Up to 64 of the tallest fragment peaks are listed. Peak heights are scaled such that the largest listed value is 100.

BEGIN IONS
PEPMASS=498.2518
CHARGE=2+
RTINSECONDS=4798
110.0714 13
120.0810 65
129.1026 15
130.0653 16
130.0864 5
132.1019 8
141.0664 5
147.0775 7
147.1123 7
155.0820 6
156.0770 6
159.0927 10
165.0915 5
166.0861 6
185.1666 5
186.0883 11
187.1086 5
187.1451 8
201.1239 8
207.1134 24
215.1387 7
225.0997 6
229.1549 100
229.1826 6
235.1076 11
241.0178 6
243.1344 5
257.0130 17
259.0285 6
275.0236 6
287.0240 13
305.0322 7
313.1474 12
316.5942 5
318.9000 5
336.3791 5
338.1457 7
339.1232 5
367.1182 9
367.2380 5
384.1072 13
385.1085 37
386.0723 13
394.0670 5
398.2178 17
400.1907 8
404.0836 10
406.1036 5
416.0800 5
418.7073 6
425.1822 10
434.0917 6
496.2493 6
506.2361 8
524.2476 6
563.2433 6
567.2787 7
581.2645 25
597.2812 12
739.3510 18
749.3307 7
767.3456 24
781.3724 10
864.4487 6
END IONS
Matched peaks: 132.1019 (y1 +L), 229.1549 (y2 +P), 398.2178 (y7++), 338.1457 (b3 +AEH), 425.1822 (b4 +S), 524.2476 (b5 +V), 581.2645 (b6 +G), 767.3456 (b7 +W), 506.2361 (b5-H2O), 749.3307 (b7-H2O), 496.2493 (a5), 739.3510 (a7), 110.0714 (Imm-H), 159.0927 (Imm-W)
Peptide: AEHSVGWPL 99%
PTMs: none; Precursor mass error: +1.8 ppm; Matched intensity: 35%; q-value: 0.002; Protein's organism: Danio rerio; Neutral mass: 994.489 Da; Specificity: one end was not made by the enzyme; Order not fixed by the main ion series: A1-E2

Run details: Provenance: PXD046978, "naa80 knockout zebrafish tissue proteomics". The origin of the sample is Danio rerio. Conditions of this sample: material: gut; genotype: wild type. Protein digestion was performed with trypsin. Measured on Orbitrap Exploris 480 (HCD).